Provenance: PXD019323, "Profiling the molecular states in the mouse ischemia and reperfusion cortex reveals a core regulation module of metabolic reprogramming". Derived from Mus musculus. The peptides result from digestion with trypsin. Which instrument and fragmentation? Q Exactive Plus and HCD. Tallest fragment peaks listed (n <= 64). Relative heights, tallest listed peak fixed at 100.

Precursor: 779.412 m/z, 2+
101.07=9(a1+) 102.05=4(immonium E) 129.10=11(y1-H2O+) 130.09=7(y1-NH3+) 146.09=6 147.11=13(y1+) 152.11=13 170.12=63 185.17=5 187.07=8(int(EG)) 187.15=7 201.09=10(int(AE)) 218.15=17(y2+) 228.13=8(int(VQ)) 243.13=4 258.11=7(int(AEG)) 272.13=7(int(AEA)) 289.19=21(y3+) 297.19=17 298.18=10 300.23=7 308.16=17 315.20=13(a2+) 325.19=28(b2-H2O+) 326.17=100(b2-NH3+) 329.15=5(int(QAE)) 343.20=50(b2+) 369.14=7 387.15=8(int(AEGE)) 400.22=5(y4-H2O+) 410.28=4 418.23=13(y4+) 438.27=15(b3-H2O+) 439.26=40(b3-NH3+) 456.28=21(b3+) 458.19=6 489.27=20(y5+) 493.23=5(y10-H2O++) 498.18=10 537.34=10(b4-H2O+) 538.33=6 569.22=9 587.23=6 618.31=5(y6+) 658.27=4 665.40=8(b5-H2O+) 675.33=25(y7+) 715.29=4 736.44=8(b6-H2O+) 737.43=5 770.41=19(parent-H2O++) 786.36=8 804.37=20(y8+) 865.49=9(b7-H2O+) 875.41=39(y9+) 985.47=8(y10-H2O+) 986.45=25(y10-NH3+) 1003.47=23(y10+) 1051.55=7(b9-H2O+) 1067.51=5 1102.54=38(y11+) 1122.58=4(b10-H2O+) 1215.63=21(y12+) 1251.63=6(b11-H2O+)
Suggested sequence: QK[+86.0368]IVQAEGEAEAAK
Probability correct: 0.90
Mods: hydroxyisobutyrylation on K2 | Monoisotopic mass: 1556.8046 Da | Matched intensity: 76% | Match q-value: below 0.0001 | Precursor neutral mass: 1556.809 Da | Order not fixed by the main ion series: Q1-K2